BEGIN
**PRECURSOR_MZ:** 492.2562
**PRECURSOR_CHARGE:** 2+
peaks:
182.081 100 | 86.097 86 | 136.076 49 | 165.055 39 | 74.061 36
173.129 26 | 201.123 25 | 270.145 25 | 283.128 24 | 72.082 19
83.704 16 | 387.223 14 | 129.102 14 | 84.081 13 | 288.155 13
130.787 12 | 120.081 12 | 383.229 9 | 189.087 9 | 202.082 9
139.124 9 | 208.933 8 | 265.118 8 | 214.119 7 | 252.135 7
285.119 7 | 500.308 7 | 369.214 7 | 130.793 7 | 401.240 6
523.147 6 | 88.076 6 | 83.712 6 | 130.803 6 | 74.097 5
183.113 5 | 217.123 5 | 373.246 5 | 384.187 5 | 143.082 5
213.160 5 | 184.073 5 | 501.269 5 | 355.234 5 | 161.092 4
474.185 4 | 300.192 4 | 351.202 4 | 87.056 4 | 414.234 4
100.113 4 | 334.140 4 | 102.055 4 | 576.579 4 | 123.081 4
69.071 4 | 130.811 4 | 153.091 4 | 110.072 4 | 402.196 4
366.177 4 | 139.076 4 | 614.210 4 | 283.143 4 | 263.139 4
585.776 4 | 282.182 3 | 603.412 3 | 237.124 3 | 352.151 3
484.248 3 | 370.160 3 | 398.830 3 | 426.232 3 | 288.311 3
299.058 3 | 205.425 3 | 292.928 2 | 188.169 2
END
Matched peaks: y1+ +Y at 182.081, y2+ +T at 283.128, y3+ +S at 370.160, b2+ +IS at 201.123, b3+ +S at 288.155, b4+ +I at 401.240, b5+ +V at 500.308, y2-H2O+ at 265.118, y3-H2O+ at 352.151, b2-H2O+ at 183.113, b3-H2O+ at 270.145, b4-H2O+ at 383.229, a2+ at 173.129, a4+ at 373.246, internal-ST-CO at 161.092, internal-NS-H2O at 184.073, internal-ST at 189.087, internal-NS at 202.082, internal-IV at 213.160, internal-VN at 214.119, internal-SIV-H2O at 282.182, internal-SIV at 300.192, internal-SSIV at 387.223, internal-VNST at 402.196, internal-SIVN at 414.234, imm(V) at 72.082, imm(T) at 74.061, imm(L/I) at 86.097, imm(N) at 87.056, imm(Y) at 136.076
Top hit: ISSIVNSTY, near certain, 99%
Calculated monoisotopic mass: 982.4971 Da
Precursor error: +0.7 ppm
Bonds covered: 7 of 8
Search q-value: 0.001
Measured neutral mass: 982.498 Da
Order not shown by the fragments: I1-S2

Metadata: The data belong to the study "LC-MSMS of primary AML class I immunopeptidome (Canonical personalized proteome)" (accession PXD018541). Taxon: Homo sapiens. The study sought tumor-specific antigens for an anti-leukemia vaccine by deep profiling of MHC class I-presented peptides from primary acute myeloid leukemia samples of 19 patients. Immunopeptidomes were searched against personalized canonical proteomes derived from each patient's RNA sequencing. One patient sample was expanded as a xenograft tumor in immunodeficient mice. The sample: material: leukemic blasts; clinical group: acute myeloid leukemia; extract: MHC class I peptides. No protease digestion was performed before the peptides were measured. Tandem mass spectra were obtained on Q Exactive HF.